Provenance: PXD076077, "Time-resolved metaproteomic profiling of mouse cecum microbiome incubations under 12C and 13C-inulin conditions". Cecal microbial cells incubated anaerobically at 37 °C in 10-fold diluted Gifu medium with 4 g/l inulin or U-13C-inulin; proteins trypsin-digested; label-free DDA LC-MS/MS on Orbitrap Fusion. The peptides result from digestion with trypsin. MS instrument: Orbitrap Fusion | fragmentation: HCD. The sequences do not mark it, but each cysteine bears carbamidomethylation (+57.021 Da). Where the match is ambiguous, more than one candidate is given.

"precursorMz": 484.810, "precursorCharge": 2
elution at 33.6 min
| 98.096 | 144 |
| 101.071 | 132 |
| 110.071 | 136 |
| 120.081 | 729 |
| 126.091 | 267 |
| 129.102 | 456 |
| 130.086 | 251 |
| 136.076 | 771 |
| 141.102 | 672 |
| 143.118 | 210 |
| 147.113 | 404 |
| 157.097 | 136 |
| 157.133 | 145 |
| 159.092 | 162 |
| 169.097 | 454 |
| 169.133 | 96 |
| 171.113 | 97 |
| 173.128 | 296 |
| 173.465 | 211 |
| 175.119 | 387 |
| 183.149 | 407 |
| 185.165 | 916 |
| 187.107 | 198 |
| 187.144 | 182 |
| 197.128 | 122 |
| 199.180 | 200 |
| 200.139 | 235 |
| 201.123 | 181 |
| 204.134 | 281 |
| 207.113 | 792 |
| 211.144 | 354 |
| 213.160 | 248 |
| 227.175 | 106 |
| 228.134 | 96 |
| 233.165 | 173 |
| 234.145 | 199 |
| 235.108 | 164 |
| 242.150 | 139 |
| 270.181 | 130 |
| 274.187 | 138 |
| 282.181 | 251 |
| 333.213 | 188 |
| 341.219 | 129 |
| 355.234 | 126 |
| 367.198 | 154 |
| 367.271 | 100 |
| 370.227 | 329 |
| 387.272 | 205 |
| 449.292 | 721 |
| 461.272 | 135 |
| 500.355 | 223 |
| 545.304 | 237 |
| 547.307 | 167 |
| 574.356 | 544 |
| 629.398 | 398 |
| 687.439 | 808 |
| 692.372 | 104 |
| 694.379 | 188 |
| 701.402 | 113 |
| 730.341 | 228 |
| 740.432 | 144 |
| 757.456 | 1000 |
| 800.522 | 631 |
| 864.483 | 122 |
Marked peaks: 147.113 y(1), 234.145 y(2), 333.213 y(3), 461.272 y(4), 574.356 y(5), 687.439 y(6), 800.522 y(7), 449.292 y(8)^2, 169.097 b(2), 282.181 b(3), 129.102 y(1)-18, 130.086 y(1)-17, 141.102 a(2), 341.219 int LQV, 355.234 int ILQ, 101.071 imm(Q)
Peptide call: APLILQVSK
ID confidence: confident, 99%
Elemental formula: C45H81N11O12; Theoretical neutral mass: 967.6066 Da; Share of listed intensity explained: 33%; Bond coverage: 8 of 8; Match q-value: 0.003; Neutral mass: 967.605 Da; Order taken from the database: none